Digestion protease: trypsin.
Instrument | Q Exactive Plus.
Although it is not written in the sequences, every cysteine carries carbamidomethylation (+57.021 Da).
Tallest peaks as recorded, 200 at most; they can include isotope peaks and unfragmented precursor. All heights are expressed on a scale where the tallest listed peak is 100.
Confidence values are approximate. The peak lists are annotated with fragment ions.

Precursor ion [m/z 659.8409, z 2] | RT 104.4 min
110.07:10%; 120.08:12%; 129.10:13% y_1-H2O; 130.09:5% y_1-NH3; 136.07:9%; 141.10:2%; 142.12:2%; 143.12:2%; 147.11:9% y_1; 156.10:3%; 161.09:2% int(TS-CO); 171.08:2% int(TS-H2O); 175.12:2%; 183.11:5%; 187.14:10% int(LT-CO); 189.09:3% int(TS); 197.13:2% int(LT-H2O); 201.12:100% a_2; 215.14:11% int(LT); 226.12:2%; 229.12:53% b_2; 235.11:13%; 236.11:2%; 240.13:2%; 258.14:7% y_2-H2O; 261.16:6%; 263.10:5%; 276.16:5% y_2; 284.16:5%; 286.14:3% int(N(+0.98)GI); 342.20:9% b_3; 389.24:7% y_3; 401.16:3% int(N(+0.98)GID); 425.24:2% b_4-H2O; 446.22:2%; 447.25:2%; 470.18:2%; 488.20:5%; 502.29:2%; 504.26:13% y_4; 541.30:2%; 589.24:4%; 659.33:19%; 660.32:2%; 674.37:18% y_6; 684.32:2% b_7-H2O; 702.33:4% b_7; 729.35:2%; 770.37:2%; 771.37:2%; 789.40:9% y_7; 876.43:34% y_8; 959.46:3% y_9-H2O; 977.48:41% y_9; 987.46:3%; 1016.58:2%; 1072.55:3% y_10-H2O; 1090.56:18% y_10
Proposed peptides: {"DILTSN(+0.98)GIDIEK": "99%"}
PTMs: deamidation on N6
Molecular formula: C56H95N13O23
Monoisotopic mass: 1317.6664 Da
Error: +0.7 ppm
Matched intensity: 75%
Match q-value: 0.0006
Measured neutral mass: 1317.667 Da